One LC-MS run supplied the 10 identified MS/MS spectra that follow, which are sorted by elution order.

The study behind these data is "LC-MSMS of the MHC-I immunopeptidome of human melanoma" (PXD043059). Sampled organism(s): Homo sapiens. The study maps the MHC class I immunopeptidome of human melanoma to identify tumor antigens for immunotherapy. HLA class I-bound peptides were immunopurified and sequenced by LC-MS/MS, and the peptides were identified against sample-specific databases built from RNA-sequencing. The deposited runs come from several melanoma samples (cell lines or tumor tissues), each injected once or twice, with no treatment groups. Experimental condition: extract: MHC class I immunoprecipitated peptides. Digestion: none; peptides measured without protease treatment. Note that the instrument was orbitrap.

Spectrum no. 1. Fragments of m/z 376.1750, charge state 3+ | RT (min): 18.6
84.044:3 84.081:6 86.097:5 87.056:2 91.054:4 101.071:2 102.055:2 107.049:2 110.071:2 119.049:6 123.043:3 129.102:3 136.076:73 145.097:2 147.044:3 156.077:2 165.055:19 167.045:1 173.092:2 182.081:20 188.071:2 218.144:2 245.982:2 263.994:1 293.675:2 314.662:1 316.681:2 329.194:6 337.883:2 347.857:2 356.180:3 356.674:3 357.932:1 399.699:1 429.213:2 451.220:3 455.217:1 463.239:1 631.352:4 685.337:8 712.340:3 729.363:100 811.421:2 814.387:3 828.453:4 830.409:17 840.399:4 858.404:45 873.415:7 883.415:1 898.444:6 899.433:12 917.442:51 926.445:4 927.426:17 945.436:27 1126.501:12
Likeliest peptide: TARREDESY
Estimated confidence: 99%
Close rivals: -
Fragment annotation: 84.044 [Imm-E-H2O]; 102.055 [Imm-E]; 136.076 [Imm-Y]; 145.097 [a2]; 173.092 [b2]; 182.081 [y1]; 329.194 [b3]; 356.180 [b6-H2O 2+]; 356.674 [b6-NH3 2+]; 712.340 [b6-NH3]; 729.363 [b6]; 830.409 [a7]; 840.399 [b7-H2O]; 858.404 [b7]; 917.442 [a8]; 927.426 [b8-H2O]; 945.436 [b8]

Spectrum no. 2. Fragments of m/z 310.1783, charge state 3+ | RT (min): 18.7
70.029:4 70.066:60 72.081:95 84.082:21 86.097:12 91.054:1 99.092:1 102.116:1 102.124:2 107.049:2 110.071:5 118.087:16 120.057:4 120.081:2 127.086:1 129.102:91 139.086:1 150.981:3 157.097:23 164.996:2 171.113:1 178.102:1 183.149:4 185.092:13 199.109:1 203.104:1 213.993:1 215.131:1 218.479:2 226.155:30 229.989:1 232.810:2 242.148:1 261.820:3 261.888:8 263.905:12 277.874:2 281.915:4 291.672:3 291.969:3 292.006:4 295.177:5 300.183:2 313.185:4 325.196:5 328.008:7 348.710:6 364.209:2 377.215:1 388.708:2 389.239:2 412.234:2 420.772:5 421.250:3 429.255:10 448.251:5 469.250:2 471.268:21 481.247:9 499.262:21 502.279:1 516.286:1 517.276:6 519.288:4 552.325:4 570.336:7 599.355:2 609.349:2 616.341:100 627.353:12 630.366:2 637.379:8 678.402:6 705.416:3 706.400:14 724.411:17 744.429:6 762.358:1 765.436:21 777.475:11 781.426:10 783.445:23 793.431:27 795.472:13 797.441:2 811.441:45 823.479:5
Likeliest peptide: SPKPARSSV
Estimated confidence: 99%
Close rivals: -
Fragment annotation: 70.066 [Imm-P]; 72.081 [Imm-V]; 84.082 [Imm-K-NH3]; 118.087 [y1]; 157.097 [b3 2+]; 185.092 [b2]; 226.155 [PK internal]; 295.177 [b3-H2O]; 313.185 [b3]; 325.196 [PAR internal]; 364.209 [y7-NH3 2+]; 421.250 [y8 2+]; 448.251 [y4]; 499.262 [PARSS internal]; 519.288 [y5]; 616.341 [y6]; 637.379 [b6]; 706.400 [b7-H2O]; 724.411 [b7]; 744.429 [y7]; 783.445 [a8]; 793.431 [b8-H2O]; 811.441 [b8]; 823.479 [y8-H2O]

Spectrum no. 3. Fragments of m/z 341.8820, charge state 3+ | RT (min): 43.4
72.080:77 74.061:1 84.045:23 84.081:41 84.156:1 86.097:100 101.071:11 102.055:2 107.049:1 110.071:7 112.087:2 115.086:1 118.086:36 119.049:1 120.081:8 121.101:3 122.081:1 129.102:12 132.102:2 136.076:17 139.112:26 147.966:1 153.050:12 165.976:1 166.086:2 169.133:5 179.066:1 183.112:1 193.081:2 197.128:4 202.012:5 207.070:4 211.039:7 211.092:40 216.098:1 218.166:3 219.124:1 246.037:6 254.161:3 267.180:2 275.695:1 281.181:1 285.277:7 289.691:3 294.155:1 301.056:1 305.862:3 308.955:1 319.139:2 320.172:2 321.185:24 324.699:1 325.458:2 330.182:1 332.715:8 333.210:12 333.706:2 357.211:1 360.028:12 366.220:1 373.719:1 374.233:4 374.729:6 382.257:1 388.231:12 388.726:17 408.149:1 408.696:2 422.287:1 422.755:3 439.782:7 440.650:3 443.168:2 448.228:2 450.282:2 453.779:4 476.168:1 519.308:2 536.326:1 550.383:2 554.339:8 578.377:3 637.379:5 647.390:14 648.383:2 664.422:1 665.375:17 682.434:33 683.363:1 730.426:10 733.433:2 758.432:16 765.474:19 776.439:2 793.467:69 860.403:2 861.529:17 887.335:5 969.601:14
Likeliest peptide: KPRPVSQLV
Estimated confidence: 98%
Close rivals: -
Fragment annotation: 72.080 [Imm-V]; 84.045 [Imm-Q-NH3]; 84.081 [Imm-K-NH3]; 86.097 [Imm-L/I]; 101.071 [Imm-Q]; 112.087 [Imm-R-NH3]; 118.086 [y1]; 169.133 [PV-CO internal]; 197.128 [PV internal]; 216.098 [SQ internal]; 254.161 [PR internal]; 281.181 [b5-NH3 2+]; 289.691 [b5 2+]; 324.699 [b6-NH3 2+]; 333.210 [b6 2+]; 382.257 [b3]; 388.231 [b7-H2O 2+]; 388.726 [b7-NH3 2+]; 450.282 [PRPV internal]; 453.779 [b8 2+]; 550.383 [a5]; 578.377 [b5]; 647.390 [b6-H2O]; 648.383 [b6-NH3]; 665.375 [PRPVSQ internal]; 765.474 [a7]; 776.439 [b7-NH3]; 793.467 [b7]

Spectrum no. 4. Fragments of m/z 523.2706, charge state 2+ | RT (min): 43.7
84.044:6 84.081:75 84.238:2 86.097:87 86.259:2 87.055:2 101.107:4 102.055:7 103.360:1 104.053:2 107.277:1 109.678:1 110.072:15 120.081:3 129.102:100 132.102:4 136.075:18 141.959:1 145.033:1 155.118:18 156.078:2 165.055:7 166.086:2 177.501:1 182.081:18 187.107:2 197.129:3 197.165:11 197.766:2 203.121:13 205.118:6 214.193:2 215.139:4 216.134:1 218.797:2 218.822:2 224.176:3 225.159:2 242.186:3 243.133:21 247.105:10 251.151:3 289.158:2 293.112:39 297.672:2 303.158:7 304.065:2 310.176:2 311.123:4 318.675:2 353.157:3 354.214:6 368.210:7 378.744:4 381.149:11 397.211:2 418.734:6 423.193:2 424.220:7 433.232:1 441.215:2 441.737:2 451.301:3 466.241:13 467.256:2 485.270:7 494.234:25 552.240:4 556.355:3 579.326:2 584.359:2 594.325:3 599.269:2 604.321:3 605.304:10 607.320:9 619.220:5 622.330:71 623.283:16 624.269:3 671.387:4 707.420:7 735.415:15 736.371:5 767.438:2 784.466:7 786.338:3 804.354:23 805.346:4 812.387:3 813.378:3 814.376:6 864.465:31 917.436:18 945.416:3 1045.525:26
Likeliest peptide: KLAGDHIEY
Estimated confidence: 99%
Close rivals: -
Fragment annotation: 84.044 [Imm-E-H2O]; 84.081 [Imm-K-NH3]; 86.097 [Imm-L/I]; 101.107 [a1]; 102.055 [Imm-E]; 110.072 [Imm-H]; 136.075 [Imm-Y]; 182.081 [y1]; 214.193 [a2]; 215.139 [IE-CO internal]; 224.176 [b2-H2O]; 225.159 [b2-NH3]; 242.186 [b2]; 243.133 [IE internal]; 251.151 [HI internal]; 293.112 [y2-H2O]; 303.158 [b6-NH3 2+]; 311.123 [y2]; 368.210 [b7 2+]; 381.149 [AGDH internal]; 424.220 [b8-NH3 2+]; 467.256 [b5-H2O]; 485.270 [b5]; 604.321 [b6-H2O]; 605.304 [b6-NH3]; 622.330 [b6]; 707.420 [a7]; 735.415 [b7]; 786.338 [y7-H2O]; 804.354 [y7]; 864.465 [b8]; 917.436 [y8]; 1045.525 [parent]

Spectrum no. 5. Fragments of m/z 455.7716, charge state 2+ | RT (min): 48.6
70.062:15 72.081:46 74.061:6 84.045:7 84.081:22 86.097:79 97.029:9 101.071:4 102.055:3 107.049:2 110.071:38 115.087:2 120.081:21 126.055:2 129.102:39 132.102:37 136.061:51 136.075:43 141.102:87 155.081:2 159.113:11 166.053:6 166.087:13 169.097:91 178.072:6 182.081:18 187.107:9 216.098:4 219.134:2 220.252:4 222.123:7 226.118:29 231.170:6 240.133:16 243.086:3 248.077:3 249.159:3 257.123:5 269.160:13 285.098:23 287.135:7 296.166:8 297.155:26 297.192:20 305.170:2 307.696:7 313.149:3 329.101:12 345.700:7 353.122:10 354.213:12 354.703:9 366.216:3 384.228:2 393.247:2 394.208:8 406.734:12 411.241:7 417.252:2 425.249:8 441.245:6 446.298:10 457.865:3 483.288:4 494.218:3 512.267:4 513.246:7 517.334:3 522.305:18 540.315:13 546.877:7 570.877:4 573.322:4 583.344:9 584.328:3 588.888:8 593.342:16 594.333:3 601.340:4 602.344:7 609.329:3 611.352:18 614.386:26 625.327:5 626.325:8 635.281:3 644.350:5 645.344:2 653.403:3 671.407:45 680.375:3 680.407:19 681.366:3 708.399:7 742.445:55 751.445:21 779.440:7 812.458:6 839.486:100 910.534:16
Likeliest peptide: APAGPAKSVL
Estimated confidence: 99%
Close rivals: -
Fragment annotation: 72.081 [Imm-V]; 84.081 [Imm-K-NH3]; 86.097 [Imm-L/I]; 132.102 [y1]; 141.102 [a2]; 155.081 [GP internal]; 159.113 [SV-CO internal]; 169.097 [b2]; 187.107 [SV internal]; 222.123 [b3-H2O]; 226.118 [PAG internal]; 231.170 [y2]; 240.133 [b3]; 269.160 [a4]; 297.155 [b4]; 297.192 [PAK internal]; 307.696 [y6 2+]; 354.213 [GPAK internal]; 366.216 [a5]; 394.208 [b5]; 446.298 [y4]; 517.334 [y5]; 522.305 [PAGPAK internal]; 593.342 [b7]; 614.386 [y6]; 653.403 [y7-H2O]; 671.407 [y7]; 680.375 [b8]; 742.445 [y8]; 751.445 [a9]; 779.440 [b9]; 910.534 [parent]

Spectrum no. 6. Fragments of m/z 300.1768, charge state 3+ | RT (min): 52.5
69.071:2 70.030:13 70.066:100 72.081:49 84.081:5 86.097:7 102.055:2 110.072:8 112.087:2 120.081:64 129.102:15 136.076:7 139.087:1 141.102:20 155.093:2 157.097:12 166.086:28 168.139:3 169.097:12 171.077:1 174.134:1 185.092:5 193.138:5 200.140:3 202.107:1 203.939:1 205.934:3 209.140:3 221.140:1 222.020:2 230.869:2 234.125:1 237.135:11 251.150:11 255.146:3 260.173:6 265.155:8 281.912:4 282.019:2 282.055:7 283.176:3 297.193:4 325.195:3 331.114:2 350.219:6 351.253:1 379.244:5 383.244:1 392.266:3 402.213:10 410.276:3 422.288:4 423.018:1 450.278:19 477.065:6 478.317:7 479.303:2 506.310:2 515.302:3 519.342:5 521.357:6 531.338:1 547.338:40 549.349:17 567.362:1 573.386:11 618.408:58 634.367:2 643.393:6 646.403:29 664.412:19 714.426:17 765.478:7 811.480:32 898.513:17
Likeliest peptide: SPAKIHVF
Estimated confidence: 99%
Close rivals: -
Fragment annotation: 70.066 [Imm-P]; 72.081 [Imm-V]; 84.081 [Imm-K-NH3]; 86.097 [Imm-L/I]; 110.072 [Imm-H]; 120.081 [Imm-F]; 141.102 [PA-CO internal]; 157.097 [a2]; 166.086 [y1]; 169.097 [PA internal]; 185.092 [b2]; 200.140 [AK internal]; 209.140 [HV-CO internal]; 237.135 [HV internal]; 251.150 [IH internal]; 265.155 [y2]; 297.193 [PAK internal]; 350.219 [IHV internal]; 379.244 [KIH internal]; 402.213 [y3]; 410.276 [PAKI internal]; 478.317 [KIHV internal]; 479.303 [b5-H2O]; 515.302 [y4]; 547.338 [PAKIH internal]; 634.367 [b6]; 643.393 [y5]; 646.403 [PAKIHV internal]; 714.426 [y6]; 811.480 [y7]; 898.513 [parent]

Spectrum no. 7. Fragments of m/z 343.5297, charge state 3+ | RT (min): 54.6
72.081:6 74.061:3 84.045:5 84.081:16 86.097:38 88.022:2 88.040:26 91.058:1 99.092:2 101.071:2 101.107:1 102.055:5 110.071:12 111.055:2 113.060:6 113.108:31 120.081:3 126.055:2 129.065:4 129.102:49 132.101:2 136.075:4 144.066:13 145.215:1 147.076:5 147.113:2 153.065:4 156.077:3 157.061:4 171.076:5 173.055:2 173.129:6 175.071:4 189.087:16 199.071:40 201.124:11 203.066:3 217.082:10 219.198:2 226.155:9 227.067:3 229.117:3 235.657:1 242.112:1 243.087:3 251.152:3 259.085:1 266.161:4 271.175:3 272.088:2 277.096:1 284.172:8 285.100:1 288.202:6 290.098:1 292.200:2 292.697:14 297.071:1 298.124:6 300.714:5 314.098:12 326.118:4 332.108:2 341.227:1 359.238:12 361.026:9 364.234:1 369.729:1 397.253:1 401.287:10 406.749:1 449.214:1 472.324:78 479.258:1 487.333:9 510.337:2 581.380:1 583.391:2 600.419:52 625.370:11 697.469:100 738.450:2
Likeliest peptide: DTDPKALRL
Estimated confidence: 99%
Close rivals: -
Fragment annotation: 74.061 [Imm-T]; 84.081 [Imm-K-NH3]; 86.097 [Imm-L/I]; 88.040 [a1]; 101.107 [Imm-K]; 132.101 [y1]; 189.087 [a2]; 199.071 [b2-H2O]; 217.082 [b2]; 226.155 [PK internal]; 271.175 [y2-NH3]; 288.202 [y2]; 292.200 [y5-NH3 2+]; 300.714 [y5 2+]; 314.098 [b3-H2O]; 332.108 [b3]; 341.227 [ALR internal]; 401.287 [y3]; 406.749 [y7 2+]; 472.324 [y4]; 583.391 [y5-NH3]; 600.419 [y5]; 697.469 [y6]

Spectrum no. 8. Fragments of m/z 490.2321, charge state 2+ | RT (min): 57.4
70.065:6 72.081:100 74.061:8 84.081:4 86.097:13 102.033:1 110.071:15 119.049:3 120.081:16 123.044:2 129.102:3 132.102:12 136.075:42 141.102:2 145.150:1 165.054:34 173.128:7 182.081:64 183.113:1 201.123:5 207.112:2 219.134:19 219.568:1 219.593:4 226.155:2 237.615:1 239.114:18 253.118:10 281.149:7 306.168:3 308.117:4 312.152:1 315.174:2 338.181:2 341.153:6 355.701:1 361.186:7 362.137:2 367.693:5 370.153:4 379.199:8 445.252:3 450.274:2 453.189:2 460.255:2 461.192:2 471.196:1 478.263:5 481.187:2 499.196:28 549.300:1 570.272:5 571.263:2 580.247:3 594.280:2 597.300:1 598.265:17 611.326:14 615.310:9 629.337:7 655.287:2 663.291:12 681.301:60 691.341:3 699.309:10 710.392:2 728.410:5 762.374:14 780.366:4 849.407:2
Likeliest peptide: HTMEVTVY
Estimated confidence: 99%
Close rivals: -
Fragment annotation: 72.081 [Imm-V]; 74.061 [Imm-T]; 110.071 [Imm-H]; 136.075 [Imm-Y]; 173.128 [VT-CO internal]; 182.081 [y1]; 183.113 [VT-H2O internal]; 201.123 [VT internal]; 239.114 [b2]; 281.149 [y2]; 341.153 [b6-H2O 2+]; 362.137 [TME internal]; 370.153 [b3]; 481.187 [b4-H2O]; 499.196 [b4]; 570.272 [a5]; 580.247 [b5-H2O]; 598.265 [b5]; 681.301 [b6-H2O]; 699.309 [b6]; 780.366 [b7-H2O]

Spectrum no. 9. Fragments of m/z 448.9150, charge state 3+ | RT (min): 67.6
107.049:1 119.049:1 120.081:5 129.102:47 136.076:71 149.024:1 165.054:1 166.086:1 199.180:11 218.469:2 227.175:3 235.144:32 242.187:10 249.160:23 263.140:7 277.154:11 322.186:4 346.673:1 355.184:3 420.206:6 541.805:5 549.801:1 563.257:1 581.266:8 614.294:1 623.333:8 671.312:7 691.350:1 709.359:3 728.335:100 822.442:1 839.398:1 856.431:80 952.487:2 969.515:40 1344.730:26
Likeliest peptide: VYILKGGYERF
Estimated confidence: 99%
Close rivals: -
Fragment annotation: 120.081 [Imm-F]; 136.076 [Imm-Y]; 166.086 [y1]; 199.180 [IL-CO internal]; 227.175 [IL internal]; 235.144 [a2]; 242.187 [LK internal]; 249.160 [YI-CO internal]; 263.140 [b2]; 277.154 [YI internal]; 322.186 [y2]; 420.206 [y7-NH3 2+]; 541.805 [y9 2+]; 614.294 [y4]; 623.333 [y10 2+]; 671.312 [y5]; 728.335 [y6]; 839.398 [y7-NH3]; 856.431 [y7]; 952.487 [y8-NH3]; 969.515 [y8]; 1344.730 [parent]

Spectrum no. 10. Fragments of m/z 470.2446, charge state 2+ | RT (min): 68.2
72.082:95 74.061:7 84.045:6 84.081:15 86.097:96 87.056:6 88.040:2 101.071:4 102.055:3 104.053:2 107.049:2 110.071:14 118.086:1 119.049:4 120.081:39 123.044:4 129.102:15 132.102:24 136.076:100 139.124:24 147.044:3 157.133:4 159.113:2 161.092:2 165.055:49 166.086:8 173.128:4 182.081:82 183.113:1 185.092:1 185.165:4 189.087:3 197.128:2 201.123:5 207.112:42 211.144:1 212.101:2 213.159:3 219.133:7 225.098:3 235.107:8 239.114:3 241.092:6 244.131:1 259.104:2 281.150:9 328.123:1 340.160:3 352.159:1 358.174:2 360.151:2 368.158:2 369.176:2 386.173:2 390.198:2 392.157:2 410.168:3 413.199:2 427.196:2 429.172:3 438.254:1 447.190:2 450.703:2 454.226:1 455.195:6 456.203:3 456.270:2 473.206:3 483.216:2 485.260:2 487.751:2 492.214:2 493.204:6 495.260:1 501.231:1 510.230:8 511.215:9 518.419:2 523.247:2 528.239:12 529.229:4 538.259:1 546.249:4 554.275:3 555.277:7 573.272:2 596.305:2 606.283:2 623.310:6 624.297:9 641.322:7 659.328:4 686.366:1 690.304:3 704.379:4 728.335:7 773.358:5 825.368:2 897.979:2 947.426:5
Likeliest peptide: TSNGSVLVY
Estimated confidence: 99%
Close rivals: -
Fragment annotation: 72.082 [Imm-V]; 74.061 [a1]; 86.097 [Imm-L/I]; 87.056 [Imm-N]; 136.076 [Imm-Y]; 161.092 [a2]; 182.081 [y1]; 185.165 [VL-CO internal]; 189.087 [b2]; 213.159 [VL internal]; 241.092 [SNG-H2O internal]; 244.131 [GSV internal]; 259.104 [SNG internal]; 281.150 [y2]; 358.174 [NGSV internal]; 360.151 [b4]; 429.172 [b5-H2O]; 528.239 [b6-H2O]; 529.229 [b6-NH3]; 546.249 [b6]; 641.322 [b7-H2O]